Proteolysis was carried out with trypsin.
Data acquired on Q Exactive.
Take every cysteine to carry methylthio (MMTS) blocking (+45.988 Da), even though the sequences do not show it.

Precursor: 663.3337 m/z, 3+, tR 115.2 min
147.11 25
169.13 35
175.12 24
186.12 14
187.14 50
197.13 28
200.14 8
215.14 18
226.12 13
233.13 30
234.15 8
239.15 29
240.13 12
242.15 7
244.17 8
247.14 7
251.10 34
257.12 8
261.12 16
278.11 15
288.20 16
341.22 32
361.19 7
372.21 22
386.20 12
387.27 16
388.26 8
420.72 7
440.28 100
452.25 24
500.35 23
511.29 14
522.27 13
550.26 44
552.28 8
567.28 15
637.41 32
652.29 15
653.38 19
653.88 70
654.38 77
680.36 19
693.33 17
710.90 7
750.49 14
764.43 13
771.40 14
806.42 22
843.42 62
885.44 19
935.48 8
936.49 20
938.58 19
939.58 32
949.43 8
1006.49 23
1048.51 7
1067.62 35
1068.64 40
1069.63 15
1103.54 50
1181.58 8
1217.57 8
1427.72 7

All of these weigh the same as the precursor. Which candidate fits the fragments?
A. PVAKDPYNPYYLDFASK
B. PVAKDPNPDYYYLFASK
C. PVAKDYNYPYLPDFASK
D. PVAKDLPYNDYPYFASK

Pick A, PVAKDPYNPYYLDFASK. Counting the matched b and y ions gives 15 for A, 5 for B, 7 for C and 5 for D.

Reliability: 99%
Fragment matches: y(7) at 843.42; y(9) at 1103.54; a(2) at 169.13; b(2) at 197.13; y(1) at 147.11; y(4) at 452.25; y(8) at 1006.49; b(8) at 885.44; y(6) at 680.36; y(5) at 567.28; int. PYYLD at 652.29; b(7) at 771.40; b(5) at 511.29; b(7)^2 at 386.20; y(2) at 234.15; y(9)^2 at 552.28; y(10) at 1217.57; b(5)-H2O^2 at 247.14